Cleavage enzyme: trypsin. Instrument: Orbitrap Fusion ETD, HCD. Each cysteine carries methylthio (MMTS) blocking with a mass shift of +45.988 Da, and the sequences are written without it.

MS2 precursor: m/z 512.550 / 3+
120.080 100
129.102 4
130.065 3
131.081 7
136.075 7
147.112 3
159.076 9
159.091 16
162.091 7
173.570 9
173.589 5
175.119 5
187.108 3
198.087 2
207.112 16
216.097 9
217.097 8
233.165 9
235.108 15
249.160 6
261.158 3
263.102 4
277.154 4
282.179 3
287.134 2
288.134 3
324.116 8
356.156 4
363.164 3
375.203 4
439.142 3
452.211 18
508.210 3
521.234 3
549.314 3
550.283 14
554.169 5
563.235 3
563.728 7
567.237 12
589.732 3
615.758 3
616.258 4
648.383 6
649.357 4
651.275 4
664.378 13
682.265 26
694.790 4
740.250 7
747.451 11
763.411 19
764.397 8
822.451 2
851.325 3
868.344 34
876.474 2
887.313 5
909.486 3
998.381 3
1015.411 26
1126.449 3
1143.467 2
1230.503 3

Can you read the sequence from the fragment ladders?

A precursor at m/z 512.550 with charge 3+ means a neutral mass of 1534.628 Da.

The y ions, taken from the C-terminus, build up from water plus a proton (19.018):
y1 147.112: +128.094 = K
y3 452.211: +305.099 = a gap that fits C(+45.99) + R (order open)
y4 567.237: +115.026 = D
y5 682.265: +115.028 = D
y6 868.344: +186.079 = W
y7 1015.411: +147.067 = F
y8 1143.467: +128.056 = Q
y9 1230.503: +87.036 = S
Remaining mass between the last y ion and MH+: 305.13 = a gap of unknown composition

b ladder, read from the N-terminal end, beginning with a proton (1.007):
b2 235.108: +234.101 = a gap that fits A + Y, or F + S, or H + P (order open)
b 521.234: +286.126 = a gap of unknown composition

Given the precursor mass, the b ion at 235.108 and the y ion at 1230.503 break bonds that are 71.03 apart: A

That gives [gap 234.101]ASQFWDD[gap 305.099]K; these steps do not settle the rest.

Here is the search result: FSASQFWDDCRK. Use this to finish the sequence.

234.101: FS, 234.100 by calculation
305.099: C(+45.99)R, 305.098 by calculation
Its calculated mass is 1534.633 Da, and the precursor gives 1534.628.

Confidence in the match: 99%
Fragment annotation: 147.112 is y1, 452.211 is y3, 567.237 is y4, 682.265 is y5, 868.344 is y6, 1015.411 is y7, 508.210 is y7^2+, 1143.467 is y8, 1230.503 is y9, 615.758 is y9^2+, 651.275 is y10^2+, 694.790 is y11^2+, 235.108 is b2, 521.234 is b5, 129.102 is y1-H2O, 851.325 is y6-NH3, 998.381 is y7-NH3, 1126.449 is y8-NH3, 563.235 is y8-H2O^2+, 563.728 is y8-NH3^2+, 217.097 is b2-H2O, 288.134 is b3-H2O, 207.112 is a2, 131.081 is int. SA-CO, 159.076 is int. SA, 198.087 is int. SQ-H2O, 216.097 is int. SQ, 287.134 is int. ASQ, 363.164 is int. SQF, 120.080 is F immonium, 159.091 is W immonium, 616.258 is y9^2+ iso1